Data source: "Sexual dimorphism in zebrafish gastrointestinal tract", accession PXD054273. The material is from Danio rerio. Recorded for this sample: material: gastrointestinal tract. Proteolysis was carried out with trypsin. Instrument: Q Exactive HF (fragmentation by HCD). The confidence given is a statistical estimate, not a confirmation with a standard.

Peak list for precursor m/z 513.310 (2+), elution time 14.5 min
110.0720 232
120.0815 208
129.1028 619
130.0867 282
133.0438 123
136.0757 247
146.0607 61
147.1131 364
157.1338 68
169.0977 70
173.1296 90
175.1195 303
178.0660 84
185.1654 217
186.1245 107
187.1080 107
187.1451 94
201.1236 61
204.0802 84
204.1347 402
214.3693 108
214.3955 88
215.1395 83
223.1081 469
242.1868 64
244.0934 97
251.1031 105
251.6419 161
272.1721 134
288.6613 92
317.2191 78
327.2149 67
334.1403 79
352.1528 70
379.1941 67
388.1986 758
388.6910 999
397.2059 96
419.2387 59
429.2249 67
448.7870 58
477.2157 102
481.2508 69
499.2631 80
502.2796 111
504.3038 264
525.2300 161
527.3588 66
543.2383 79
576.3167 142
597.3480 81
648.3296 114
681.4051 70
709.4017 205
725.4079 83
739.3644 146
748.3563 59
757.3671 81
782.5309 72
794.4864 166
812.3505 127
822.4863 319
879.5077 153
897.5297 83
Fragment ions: 147.1131: y1, 204.1347: y2, 317.2191: y3, 527.3588: y5, 782.5309: y7, 448.7870: y8++, 244.0934: b2, 499.2631: b4, 709.4017: b6, 822.4863: b7, 879.5077: b8, 129.1028: y1-H2O, 130.0867: y1-NH3, 186.1245: y2-H2O, 187.1080: y2-NH3, 481.2508: b4-H2O, 681.4051: a6, 794.4864: a7, 504.3038: p-H2O++
Match: ENVRPLLGK
Estimated confidence: 99%
PTMs: none
Chemical formula: C45H80N14O13
Monoisotopic mass: 1024.6029 Da
Share of listed intensity explained: 34%
Backbone bonds with an ion: 6 of 8
Protein: Aspartate--tRNA ligase, mitochondrial (dars2, E9QFP3)
Residues: 467-475
Species: Danio rerio
Neutral mass: 1024.605 Da
Order not shown by the fragments: V3-R4, P5-L6